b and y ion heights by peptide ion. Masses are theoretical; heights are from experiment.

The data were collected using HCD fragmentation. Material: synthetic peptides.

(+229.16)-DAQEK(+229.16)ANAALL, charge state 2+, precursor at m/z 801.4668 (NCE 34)
m/z 245.186 (I=4) = y2
m/z 345.197 (I=32) = b1
m/z 416.234 (I=12) = b2
m/z 515.800 (I=17) = b5++
m/z 544.293 (I=13) = b3
m/z 551.319 (I=16) = b6++
m/z 608.340 (I=84) = b7++
m/z 643.859 (I=89) = b8++
m/z 673.335 (I=15) = b4
m/z 679.377 (I=100) = b9++
m/z 735.919 (I=28) = b10++
m/z 929.598 (I=3) = y7
m/z 1030.593 (I=2) = b5
m/z 1101.630 (I=3) = b6
m/z 1215.673 (I=2) = b7
m/z 1257.736 (I=3) = y10
m/z 1286.710 (I=2) = b8

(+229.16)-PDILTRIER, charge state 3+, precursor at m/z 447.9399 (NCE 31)
m/z 175.119 (I=23) = y1
m/z 417.246 (I=9) = y3
m/z 442.250 (I=73) = b2
m/z 450.785 (I=100) = y7++
m/z 463.287 (I=9) = b6++
m/z 555.334 (I=32) = b3
m/z 584.350 (I=23) = b8++
m/z 668.418 (I=9) = b4

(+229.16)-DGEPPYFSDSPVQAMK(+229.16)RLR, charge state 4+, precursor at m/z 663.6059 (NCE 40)
m/z 175.119 (I=12) = y1
m/z 288.203 (I=2) = y2
m/z 345.197 (I=8) = b1
m/z 402.219 (I=11) = b2
m/z 443.278 (I=3) = y9+++
m/z 472.289 (I=4) = y10+++
m/z 531.261 (I=100) = b3
m/z 566.353 (I=2) = y7++
m/z 588.664 (I=1) = y13+++
m/z 615.887 (I=2) = y8++
m/z 628.314 (I=25) = b4
m/z 664.413 (I=14) = y9++
m/z 707.929 (I=23) = y10++
m/z 765.443 (I=5) = y11++
m/z 808.959 (I=9) = y12++
m/z 882.493 (I=9) = y13++
m/z 888.430 (I=8) = b6
m/z 964.025 (I=3) = y14++
m/z 1012.551 (I=2) = y15++

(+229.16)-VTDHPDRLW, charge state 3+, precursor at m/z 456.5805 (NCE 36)
m/z 205.097 (I=2) = y1
m/z 318.181 (I=2) = y2
m/z 329.239 (I=10) = b1
m/z 341.690 (I=4) = b4++
m/z 343.685 (I=6) = y5++
m/z 412.214 (I=1) = y6++
m/z 430.286 (I=6) = b2
m/z 447.730 (I=1) = b6++
m/z 474.282 (I=12) = y3
m/z 545.313 (I=100) = b3
m/z 589.309 (I=20) = y4
m/z 682.372 (I=7) = b4
m/z 686.362 (I=58) = y5
m/z 823.421 (I=2) = y6

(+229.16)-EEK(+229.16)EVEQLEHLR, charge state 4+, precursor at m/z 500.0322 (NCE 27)
m/z 175.119 (I=7) = y1
m/z 213.135 (I=15) = y3++
m/z 277.656 (I=6) = y4++
m/z 288.203 (I=10) = y2
m/z 334.198 (I=11) = y5++
m/z 359.213 (I=1) = b1
m/z 398.227 (I=9) = y6++
m/z 423.260 (I=17) = b3++
m/z 425.262 (I=41) = y3
m/z 462.749 (I=4) = y7++
m/z 487.782 (I=74) = b4++
m/z 512.283 (I=3) = y8++
m/z 537.316 (I=81) = b5++
m/z 554.305 (I=60) = y4
m/z 570.642 (I=9) = b10+++
m/z 601.837 (I=100) = b6++
m/z 608.337 (I=3) = b11+++
m/z 665.866 (I=90) = b7++
m/z 667.389 (I=33) = y5
m/z 722.408 (I=18) = b8++
m/z 786.930 (I=13) = b9++
m/z 795.447 (I=10) = y6
m/z 924.490 (I=2) = y7

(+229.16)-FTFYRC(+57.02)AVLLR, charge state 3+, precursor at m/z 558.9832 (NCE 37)
m/z 175.119 (I=100) = y1
m/z 288.203 (I=9) = y2
m/z 366.215 (I=1) = y6++
m/z 377.239 (I=12) = b1
m/z 401.287 (I=19) = y3
m/z 444.266 (I=2) = y7++
m/z 472.763 (I=18) = b5++
m/z 478.286 (I=26) = b2
m/z 500.355 (I=21) = y4
m/z 525.797 (I=4) = y8++
m/z 552.779 (I=10) = b6++
m/z 571.393 (I=28) = y5
m/z 588.297 (I=29) = b7++
m/z 599.332 (I=5) = y9++
m/z 625.355 (I=36) = b3
m/z 637.831 (I=56) = b8++
m/z 649.856 (I=10) = y10++
m/z 694.373 (I=55) = b9++
m/z 731.423 (I=33) = y6
m/z 750.915 (I=20) = b10++
m/z 788.418 (I=9) = b4
m/z 1274.655 (I=2) = b8

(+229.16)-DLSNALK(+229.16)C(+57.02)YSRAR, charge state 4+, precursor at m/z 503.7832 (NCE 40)
m/z 175.119 (I=83) = y1
m/z 201.632 (I=4) = y3++
m/z 246.156 (I=18) = y2
m/z 326.680 (I=4) = y5++
m/z 345.197 (I=87) = b1
m/z 390.552 (I=5) = y7+++
m/z 406.695 (I=7) = y6++
m/z 451.926 (I=6) = y9+++
m/z 458.281 (I=70) = b2
m/z 489.289 (I=16) = y4
m/z 489.940 (I=8) = y10+++
m/z 518.951 (I=5) = y11+++
m/z 545.313 (I=52) = b3
m/z 556.645 (I=53) = y12+++
m/z 585.324 (I=19) = y7++
m/z 589.659 (I=15) = b11+++
m/z 600.871 (I=19) = b7++
m/z 613.338 (I=27) = b12+++
m/z 641.866 (I=13) = y8++
m/z 652.353 (I=7) = y5
m/z 659.356 (I=100) = b4
m/z 677.385 (I=20) = y9++
m/z 680.887 (I=7) = b8++
m/z 730.393 (I=58) = b5
m/z 734.406 (I=13) = y10++
m/z 777.922 (I=15) = y11++
m/z 812.383 (I=10) = y6
m/z 843.477 (I=12) = b6